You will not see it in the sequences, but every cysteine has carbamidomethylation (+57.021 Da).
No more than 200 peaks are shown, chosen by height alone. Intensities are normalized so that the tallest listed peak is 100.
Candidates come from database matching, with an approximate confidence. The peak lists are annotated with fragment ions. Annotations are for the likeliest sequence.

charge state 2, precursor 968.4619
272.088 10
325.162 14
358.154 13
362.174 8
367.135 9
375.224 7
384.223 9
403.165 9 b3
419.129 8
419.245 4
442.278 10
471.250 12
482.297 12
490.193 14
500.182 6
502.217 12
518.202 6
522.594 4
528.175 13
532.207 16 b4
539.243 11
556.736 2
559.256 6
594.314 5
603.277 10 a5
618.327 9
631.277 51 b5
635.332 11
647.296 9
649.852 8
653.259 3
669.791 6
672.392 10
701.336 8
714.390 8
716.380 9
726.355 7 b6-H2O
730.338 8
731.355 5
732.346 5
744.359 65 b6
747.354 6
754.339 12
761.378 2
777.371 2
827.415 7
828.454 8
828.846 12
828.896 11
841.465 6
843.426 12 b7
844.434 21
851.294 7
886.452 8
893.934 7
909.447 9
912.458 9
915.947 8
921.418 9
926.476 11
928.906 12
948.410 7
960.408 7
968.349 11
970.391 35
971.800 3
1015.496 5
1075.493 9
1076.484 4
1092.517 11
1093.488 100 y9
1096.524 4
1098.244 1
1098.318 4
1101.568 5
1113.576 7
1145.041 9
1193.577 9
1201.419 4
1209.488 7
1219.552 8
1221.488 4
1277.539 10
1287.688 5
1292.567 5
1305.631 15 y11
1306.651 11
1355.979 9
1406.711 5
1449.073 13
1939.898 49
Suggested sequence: ICEEVIVPENTNSEFR
Confidence: 0.90
Next best: n/a
Chemical formula: C82H130N22O30S
Precursor error: +2.5 ppm
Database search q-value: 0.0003
From protein: Dynein axonemal heavy chain 3 (Dnah3, Q8BW94)
Protein positions: 3561-3576

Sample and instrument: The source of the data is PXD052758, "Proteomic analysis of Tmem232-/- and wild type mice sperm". Sample: Mus musculus. Sample details: material: sperm from caudal epididymis; time: 8 weeks old; multiplexed genotypes: Tmem232 knockout and wild type. Digest: trypsin. Instrument | timsTOF Pro. Processing: isotope clusters collapsed and converted to charge 1; other peaks left as measured.